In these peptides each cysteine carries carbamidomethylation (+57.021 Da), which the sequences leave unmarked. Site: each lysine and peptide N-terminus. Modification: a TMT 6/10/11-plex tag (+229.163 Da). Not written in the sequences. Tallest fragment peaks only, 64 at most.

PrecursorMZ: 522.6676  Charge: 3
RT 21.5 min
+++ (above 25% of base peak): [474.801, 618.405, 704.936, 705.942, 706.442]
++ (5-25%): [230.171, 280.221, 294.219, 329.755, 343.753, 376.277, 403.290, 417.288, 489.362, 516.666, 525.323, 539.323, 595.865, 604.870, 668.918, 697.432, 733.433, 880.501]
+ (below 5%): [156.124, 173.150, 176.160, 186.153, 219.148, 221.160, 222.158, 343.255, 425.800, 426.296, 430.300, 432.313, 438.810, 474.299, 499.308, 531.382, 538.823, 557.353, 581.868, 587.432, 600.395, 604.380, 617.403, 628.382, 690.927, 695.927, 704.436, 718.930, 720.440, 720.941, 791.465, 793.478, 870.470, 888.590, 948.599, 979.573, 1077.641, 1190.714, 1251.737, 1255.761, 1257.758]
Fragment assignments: 376.277 = y1 | 489.362 = y2 | 618.405 = y3 | 733.433 = y4 | 880.501 = y5 | 979.573 = y6 | 587.432 = b1 | 294.219 = b1^2+ | 343.753 = b2^2+ | 417.288 = b3^2+ | 948.599 = b4 | 474.801 = b4^2+ | 1077.641 = b5 | 539.323 = b5^2+ | 1190.714 = b6 | 595.865 = b6^2+ | 600.395 = y3-H2O | 516.666 = precursor-H2O^3+ | 230.171 = tag ion
Top hit: KVFDEIK
Assignment confidence: confident, 99%
Other contenders: none in contention
Mods: only the fixed ones
Monoisotopic mass: 1564.9797 Da
Error: +0.8 ppm
Matched intensity: 38%
Backbone bonds with an ion: 6 of 6
Source protein: Fungal lipase-type domain-containing protein (CHLRE_09g390615v5, A0A2K3DE56)
Residues: 233-239

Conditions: The sample was obtained from Chlamydomonas reinhardtii. Conditions of this sample: material: extracellular vesicles from culture medium. Protein cleavage by trypsin. Instrument = Orbitrap Fusion; fragmentation = HCD.